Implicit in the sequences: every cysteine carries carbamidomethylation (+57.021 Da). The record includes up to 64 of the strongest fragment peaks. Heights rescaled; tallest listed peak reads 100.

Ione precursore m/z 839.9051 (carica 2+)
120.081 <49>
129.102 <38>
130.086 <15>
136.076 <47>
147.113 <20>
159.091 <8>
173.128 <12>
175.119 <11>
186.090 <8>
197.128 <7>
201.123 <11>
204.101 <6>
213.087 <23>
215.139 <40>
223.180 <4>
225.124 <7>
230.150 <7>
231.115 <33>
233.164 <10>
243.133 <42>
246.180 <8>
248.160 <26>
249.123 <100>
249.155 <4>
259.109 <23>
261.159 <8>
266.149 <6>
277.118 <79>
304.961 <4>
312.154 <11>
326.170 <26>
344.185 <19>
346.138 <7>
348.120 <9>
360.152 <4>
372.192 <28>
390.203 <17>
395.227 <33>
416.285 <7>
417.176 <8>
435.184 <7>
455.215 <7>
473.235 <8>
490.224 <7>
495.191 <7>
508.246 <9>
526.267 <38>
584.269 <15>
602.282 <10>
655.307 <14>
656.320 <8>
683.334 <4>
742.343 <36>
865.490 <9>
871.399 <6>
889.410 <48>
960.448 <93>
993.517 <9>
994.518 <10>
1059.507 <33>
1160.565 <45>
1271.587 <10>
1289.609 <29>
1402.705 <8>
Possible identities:
  EFLETVAFSEMFTK - secure, 99%
Modifications: none
Molecular formula: C78H115N15O24S
Calculated monoisotopic mass: 1677.7960 Da
Mass error: -0.2 ppm
Intensity explained: 74%
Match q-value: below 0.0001
Protein match: EF-hand domain-containing protein (DPMN_061345, A0A9D4HJ55)
Protein positions: 132-145
Taxon: Dreissena polymorpha
Order not shown by the fragments: E1-F2
Ions assigned: 249.123: a2, 960.448: y8, 277.118: b2, 120.081: imm(F), 889.410: y7, 1160.565: y10, 243.133: LE internal, 215.139: LE-CO internal, 129.102: y1-H2O, 526.267: y4, 742.343: y6, 395.227: y3, 1059.507: y9, 1289.609: y11, 372.192: b3-H2O, 248.160: y2, 259.109: b2-H2O, 147.113: y1, 390.203: b3, 130.086: y1-NH3, 655.307: y5, 173.128: TV-CO internal, 201.123: TV internal, 233.164: FL-CO internal, 602.282: b5-H2O, 1271.587: y11-H2O, 348.120: SEM internal, 1402.705: y12, 261.159: FL internal, 230.150: y2-H2O, 495.191: FSEM internal, 435.184: AFSE internal, 225.124: LE-H2O internal, 871.399: y7-H2O

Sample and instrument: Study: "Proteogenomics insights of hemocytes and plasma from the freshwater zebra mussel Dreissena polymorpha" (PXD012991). Species: Dreissena polymorpha. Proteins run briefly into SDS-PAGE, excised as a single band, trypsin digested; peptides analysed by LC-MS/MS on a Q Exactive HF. The enzyme used for digestion was trypsin.